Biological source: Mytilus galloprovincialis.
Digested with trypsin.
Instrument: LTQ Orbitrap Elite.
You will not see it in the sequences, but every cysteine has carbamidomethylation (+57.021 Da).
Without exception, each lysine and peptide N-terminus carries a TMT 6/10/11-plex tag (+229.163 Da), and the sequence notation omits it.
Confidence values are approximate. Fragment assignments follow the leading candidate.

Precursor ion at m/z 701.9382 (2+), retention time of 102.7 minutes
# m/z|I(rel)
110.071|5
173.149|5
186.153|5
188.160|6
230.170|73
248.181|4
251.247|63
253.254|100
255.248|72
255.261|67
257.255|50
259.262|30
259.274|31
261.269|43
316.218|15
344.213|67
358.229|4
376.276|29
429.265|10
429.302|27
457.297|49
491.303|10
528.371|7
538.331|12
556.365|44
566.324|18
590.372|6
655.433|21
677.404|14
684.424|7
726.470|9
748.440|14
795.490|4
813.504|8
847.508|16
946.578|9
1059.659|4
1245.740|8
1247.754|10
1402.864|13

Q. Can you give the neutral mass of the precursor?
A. It comes to 1401.862 Da, via (m/z − 1.00728) × 2.

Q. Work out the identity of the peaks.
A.
376.28: y1 +K
491.30: y2 +D
590.37: y3 +V
677.40: y4 +S
748.44: y5 +A
847.51: y6 +V
946.58: y7 +V
1059.66: y8 +I
344.21: b1 +N
457.30: b2 +I
556.37: b3 +V
655.43: b4 +V
726.47: b5 +A
813.50: b6 +S
795.49: b6-H2O
316.22: a1
429.30: a2
528.37: a3
1402.86: parent
230.17: cleaved tag

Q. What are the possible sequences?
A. NIVVASVDK - 0.99

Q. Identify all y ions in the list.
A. y1, y2, y3, y4, y5, y6, y7 and y8.

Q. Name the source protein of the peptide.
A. Uncharacterized protein (MGAL_10B017716, A0A8B6DSJ8), residues 335 to 343.